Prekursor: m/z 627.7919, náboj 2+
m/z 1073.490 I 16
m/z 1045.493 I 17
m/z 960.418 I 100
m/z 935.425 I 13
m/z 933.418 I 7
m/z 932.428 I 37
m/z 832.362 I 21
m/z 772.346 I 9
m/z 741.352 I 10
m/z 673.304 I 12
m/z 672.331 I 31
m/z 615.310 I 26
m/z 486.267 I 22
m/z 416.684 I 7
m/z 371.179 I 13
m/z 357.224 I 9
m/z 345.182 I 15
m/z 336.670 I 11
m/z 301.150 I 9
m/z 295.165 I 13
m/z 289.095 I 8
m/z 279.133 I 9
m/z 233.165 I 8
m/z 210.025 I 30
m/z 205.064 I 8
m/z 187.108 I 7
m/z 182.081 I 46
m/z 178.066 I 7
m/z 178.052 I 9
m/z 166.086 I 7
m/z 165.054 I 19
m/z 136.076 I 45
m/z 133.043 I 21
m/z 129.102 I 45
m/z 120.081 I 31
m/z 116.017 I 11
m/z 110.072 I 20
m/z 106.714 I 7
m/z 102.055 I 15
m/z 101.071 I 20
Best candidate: RSLEEGC(cam)QIY
Posterior probability: 0.99
Modified residues: carbamidomethylation on C7
Precursor mass error: -1.4 ppm
Explained intensity: 56%
Measured neutral mass: 1253.569 Da
Order not shown by the fragments: R1-L3
Ion assignments: 182.081 y(1); 295.165 y(2); 357.224 b(3); 486.267 b(4); 615.310 b(5); 672.331 b(6); 336.670 b(6)++; 832.362 b(7); 416.684 b(7)++; 960.418 b(8); 932.428 a(8); 289.095 int. C(cam)Q; 101.071 imm. Q; 102.055 imm. E; 133.043 imm. C(cam); 136.076 imm. Y

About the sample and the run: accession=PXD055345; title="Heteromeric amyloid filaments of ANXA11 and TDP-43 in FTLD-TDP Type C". Sample from Homo sapiens. Sarkosyl-insoluble filaments were extracted from cortex of individuals with FTLD-TDP Type C and analysed by chymotryptic peptide mass spectrometry. The aim was to identify the proteins that make up the filaments, including ANXA11 together with TDP-43. Runs are STAGE-tip peptide fractions from two individuals. Sample details: material: prefrontal cortex, sarkosyl-insoluble filament extract; clinical group: FTLD-TDP type C; extract: sarkosyl-insoluble, chymotrypsin digest; fraction: 1. For digestion, chymotrypsin was used. The peptide ions were fragmented by HCD; the mass spectrometer was Q Exactive Plus.